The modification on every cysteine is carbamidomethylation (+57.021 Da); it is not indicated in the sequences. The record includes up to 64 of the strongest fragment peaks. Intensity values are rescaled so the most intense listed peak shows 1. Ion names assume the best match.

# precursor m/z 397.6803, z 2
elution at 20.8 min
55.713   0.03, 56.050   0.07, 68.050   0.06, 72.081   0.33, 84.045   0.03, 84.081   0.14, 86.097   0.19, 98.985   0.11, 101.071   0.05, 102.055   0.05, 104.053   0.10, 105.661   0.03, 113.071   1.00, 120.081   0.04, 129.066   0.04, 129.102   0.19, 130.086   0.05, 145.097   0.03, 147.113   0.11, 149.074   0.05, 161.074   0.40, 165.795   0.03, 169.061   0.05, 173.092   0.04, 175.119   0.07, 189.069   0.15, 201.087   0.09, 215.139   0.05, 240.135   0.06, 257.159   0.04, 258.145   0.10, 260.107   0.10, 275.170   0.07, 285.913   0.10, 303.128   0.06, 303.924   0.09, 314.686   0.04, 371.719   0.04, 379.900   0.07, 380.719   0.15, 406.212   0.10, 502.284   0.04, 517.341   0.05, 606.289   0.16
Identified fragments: y1 at 147.113, y2 at 275.170, y3 at 406.212, y5 at 606.289, b2 at 189.069, b3 at 260.107, y1-H2O at 129.102, y1-NH3 at 130.086, y2-H2O at 257.159, y2-NH3 at 258.145, a2 at 161.074, immonium E-H2O at 84.045, immonium K-NH3 at 84.081, immonium Q at 101.071, immonium E at 102.055, immonium M at 104.053
Best hit: GMAEMQK (0.98)
Chemical formula: C31H55N9O11S2; Monoisotopic mass: 793.3462 Da; Precursor error: -0.2 ppm; Share of listed intensity explained: 38%; Cleavages seen: 5 of 6; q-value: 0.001; Source protein: Pyridoxal 5'-phosphate synthase subunit PdxS (pdxS, A0ABN3ZF65); Position in protein: 12-18; Species: Bacillus atrophaeus; Neutral mass: 793.346 Da; Residues the ladder does not order: G1-M2

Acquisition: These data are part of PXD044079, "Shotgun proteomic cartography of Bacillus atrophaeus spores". The sample was obtained from Bacillus atrophaeus ATCC 9372. Experimental condition: strain: ATCC 9372; material: spores; extract: SDS-PAGE single band, trypsin digest. enzyme=trypsin. Note that the instrument was Q Exactive HF.